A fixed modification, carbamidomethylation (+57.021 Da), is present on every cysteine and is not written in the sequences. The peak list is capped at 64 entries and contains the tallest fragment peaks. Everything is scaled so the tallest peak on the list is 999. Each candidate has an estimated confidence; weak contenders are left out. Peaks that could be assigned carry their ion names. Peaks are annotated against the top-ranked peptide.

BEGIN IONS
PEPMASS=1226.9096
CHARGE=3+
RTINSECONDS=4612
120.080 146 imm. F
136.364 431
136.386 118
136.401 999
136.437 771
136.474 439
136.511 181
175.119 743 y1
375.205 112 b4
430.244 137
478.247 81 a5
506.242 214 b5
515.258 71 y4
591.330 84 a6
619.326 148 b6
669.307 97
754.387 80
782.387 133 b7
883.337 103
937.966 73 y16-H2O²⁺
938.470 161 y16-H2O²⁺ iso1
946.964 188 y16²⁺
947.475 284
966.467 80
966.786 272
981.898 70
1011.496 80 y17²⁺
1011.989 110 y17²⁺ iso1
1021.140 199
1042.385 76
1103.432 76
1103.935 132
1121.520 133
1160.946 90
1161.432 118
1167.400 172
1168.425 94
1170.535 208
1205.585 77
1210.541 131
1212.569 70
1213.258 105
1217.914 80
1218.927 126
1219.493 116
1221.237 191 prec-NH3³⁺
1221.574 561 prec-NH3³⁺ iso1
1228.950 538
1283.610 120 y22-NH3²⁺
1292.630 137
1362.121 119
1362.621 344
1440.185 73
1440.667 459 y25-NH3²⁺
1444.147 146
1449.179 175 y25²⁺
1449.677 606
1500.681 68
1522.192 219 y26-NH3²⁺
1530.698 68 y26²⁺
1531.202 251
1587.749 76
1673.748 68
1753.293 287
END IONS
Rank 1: GIFGMIYPGCPSTFEEPQQPQQRGQSSRPQDR
Reliability: 90%
Competing matches: none close
Modified residues: only the fixed ones
Chemical formula: C157H240N48O51S2
Backbone bonds with an ion: 8 of 31

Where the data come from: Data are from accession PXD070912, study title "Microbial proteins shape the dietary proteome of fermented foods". Conditions of this sample: material: tempeh; extract: SDS lysate, S-Trap tryptic peptides. The proteins were cleaved with trypsin. Instrument and fragmentation method: Orbitrap Exploris 480, HCD.